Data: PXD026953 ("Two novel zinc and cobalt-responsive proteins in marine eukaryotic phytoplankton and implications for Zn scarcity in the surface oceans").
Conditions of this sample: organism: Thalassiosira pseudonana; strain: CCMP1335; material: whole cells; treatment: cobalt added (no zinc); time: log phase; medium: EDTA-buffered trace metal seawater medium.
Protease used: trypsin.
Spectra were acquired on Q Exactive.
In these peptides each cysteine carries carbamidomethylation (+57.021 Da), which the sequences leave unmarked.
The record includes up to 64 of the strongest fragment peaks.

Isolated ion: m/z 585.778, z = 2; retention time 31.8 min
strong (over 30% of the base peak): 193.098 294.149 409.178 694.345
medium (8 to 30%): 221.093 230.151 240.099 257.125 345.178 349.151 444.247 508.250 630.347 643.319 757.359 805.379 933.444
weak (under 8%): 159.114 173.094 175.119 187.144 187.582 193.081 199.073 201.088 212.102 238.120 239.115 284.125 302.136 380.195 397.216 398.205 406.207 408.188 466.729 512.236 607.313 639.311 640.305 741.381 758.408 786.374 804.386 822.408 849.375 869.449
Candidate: GYQQSVVDM(ox)K (prob. 99%)
Molecular formula: C49H79N13O18S | Calculated monoisotopic mass: 1169.5387 Da | Share of listed intensity explained: 74% | Source protein: Secreted protein (THAPSDRAFT_2343, B8BU34) | Residues: 154-163 | Precursor neutral mass: 1169.541 Da | Residues whose order the peaks leave open: G1-Y2, M9-K10
Assigned peaks:
- a2, 193.098
- b2, 221.093
- y2-CH4SO, 230.151
- internal QQ, 257.125
- y2, 294.149
- y3-CH4SO, 345.178
- b3, 349.151
- y3, 409.178
- y4-CH4SO, 444.247
- y8-H2O 2+, 466.729
- y4, 508.250
- y5, 607.313
- y6-CH4SO, 630.347
- y6, 694.345
- y7-CH4SO, 758.408
- y7-H2O, 804.386
- y7-NH3, 805.379
- y7, 822.408
- y8-NH3, 933.444